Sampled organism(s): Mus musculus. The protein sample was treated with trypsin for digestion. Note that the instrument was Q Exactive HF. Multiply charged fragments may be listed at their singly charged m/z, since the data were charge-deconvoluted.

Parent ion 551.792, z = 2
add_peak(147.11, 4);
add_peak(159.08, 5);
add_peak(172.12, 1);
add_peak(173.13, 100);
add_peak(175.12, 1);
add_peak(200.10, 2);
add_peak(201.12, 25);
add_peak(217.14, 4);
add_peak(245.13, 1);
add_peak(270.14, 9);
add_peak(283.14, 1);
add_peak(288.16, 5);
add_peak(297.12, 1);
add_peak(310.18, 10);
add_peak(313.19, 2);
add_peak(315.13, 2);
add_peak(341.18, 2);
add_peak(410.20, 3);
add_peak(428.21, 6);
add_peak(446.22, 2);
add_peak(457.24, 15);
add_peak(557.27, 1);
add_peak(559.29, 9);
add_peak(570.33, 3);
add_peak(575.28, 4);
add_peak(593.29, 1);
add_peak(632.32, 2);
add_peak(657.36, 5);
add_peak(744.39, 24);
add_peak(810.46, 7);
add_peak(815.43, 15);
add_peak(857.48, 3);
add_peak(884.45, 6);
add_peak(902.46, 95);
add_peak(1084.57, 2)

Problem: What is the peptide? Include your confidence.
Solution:
* SLSASSLFYK - confident, 99%

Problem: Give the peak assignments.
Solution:
147.11	y(1)
159.08	int(SA)
173.13	a(2)
201.12	b(2)
270.14	b(3)-H2O
288.16	b(3)
310.18	y(2)
341.18	b(4)-H2O
428.21	b(5)-H2O
446.22	b(5)
457.24	y(3)
570.33	y(4)
657.36	y(5)
744.39	y(6)
815.43	y(7)
884.45	y(8)-H2O
902.46	y(8)

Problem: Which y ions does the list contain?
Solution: y1, y2, y3, y4, y5, y6, y7 and y8.

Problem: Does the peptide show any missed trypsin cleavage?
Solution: No, none.

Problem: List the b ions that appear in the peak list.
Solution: b2, b3 and b5.